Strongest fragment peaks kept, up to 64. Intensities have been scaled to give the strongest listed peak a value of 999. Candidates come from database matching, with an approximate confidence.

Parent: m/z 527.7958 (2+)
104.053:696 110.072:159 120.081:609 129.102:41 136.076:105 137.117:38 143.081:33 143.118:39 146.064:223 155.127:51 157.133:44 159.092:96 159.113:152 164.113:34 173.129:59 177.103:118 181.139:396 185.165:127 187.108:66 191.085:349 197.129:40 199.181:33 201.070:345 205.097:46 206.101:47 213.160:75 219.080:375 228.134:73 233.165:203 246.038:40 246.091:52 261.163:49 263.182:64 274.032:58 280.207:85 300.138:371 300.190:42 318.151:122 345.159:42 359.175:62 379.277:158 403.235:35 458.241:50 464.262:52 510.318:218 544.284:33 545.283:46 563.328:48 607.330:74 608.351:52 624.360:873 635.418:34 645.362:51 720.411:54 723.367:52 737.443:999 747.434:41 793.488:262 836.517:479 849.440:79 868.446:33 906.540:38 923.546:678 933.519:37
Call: MSVLNMVVR[Label:13C(6)] [99%]
PTMs: a heavy SILAC label on R9
Calculated mass: 1053.5770 Da
Matched intensity: 71%
Backbone bonds with an ion: 8 of 8
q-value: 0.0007
From protein: Pre-rRNA-processing protein TSR1 homolog (TSR1, Q2NL82)
Protein positions: 591-599
Taxon: Homo sapiens
Stretches of unproven order: none
Annotation: y6 at 737.443; y5 at 624.360; immonium M at 104.053; y8 at 923.546; y7 at 836.517; y1 at 181.139; b2 at 219.080; b3-H2O at 300.138; a2 at 191.085; b2-H2O at 201.070; y4 at 510.318; y3 at 379.277; int SV-CO at 159.113; int VL-CO at 185.165; b3 at 318.151; y2 at 280.207; int VL at 213.160; y5-NH3 at 607.330; int LN at 228.134; int SV at 187.108; y2-NH3 at 263.182; int LNM at 359.175; y6-NH3 at 720.411; int NM at 246.091; int VLNM at 458.241; b5 at 545.283; int NMV at 345.159; int SVL at 300.190; y1-NH3 at 164.113

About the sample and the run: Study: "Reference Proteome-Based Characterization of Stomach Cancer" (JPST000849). Taxonomy: Homo sapiens. Sample conditions: strain: SNU-1; material: cells; health: stomach cancer; fraction: fraction 7. Digestion enzyme: trypsin. Mass spectrometer: Q Exactive. Fragmentation method: HCD.